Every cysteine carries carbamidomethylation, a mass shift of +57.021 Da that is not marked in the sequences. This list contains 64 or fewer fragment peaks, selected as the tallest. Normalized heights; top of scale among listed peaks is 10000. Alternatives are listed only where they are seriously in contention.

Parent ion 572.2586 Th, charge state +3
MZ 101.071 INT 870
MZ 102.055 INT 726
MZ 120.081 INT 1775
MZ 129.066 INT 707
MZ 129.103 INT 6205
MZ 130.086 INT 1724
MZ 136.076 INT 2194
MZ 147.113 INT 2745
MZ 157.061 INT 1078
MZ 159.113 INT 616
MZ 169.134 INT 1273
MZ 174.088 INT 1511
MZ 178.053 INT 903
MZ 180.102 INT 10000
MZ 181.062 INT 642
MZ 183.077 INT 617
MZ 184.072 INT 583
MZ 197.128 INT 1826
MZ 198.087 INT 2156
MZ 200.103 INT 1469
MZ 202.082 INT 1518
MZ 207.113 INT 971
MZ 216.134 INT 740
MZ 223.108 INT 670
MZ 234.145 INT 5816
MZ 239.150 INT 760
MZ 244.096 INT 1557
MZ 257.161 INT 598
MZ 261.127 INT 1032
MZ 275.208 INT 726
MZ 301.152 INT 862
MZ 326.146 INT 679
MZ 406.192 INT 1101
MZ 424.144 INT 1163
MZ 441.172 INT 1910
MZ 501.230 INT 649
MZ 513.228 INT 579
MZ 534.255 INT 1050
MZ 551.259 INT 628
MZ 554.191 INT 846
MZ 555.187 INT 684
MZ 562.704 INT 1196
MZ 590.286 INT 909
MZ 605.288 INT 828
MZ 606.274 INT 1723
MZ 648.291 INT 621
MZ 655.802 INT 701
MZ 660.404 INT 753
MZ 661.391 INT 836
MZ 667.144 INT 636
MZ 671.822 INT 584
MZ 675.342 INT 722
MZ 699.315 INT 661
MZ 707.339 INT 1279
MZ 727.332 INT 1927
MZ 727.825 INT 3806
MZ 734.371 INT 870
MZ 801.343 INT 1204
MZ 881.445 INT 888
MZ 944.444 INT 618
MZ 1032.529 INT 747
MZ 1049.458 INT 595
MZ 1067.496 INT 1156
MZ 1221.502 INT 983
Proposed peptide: LM(+15.99)GSNEGEFKAEGN(+0.98)SK
Assignment confidence: 0.99
Modifications: oxidation on M2 and deamidation on N14
Formula: C70H111N19O29S
Precursor error: +1.4 ppm
Explained intensity: 40%
Backbone bonds with an ion: 11 of 15
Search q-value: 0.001
Precursor neutral mass: 1713.754 Da
Residues whose order the peaks leave open: N5-E6, G7-E8, A11-E12, G13-N14
Ion assignments:
102.06,imm. E
120.08,imm. F
129.10,y1-H2O
130.09,y1-NH3
147.11,y1
197.13,b2-CH4SO
216.13,y2-H2O
234.15,y2
261.13,b2
406.19,y4
534.26,y10^2+
606.27,y6
655.80,y12^2+
699.32,y13^2+
727.83,y14^2+
734.37,y7
801.34,y15^2+
881.45,y8
1067.50,y10

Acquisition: Digest: trypsin. Data acquired on Q Exactive.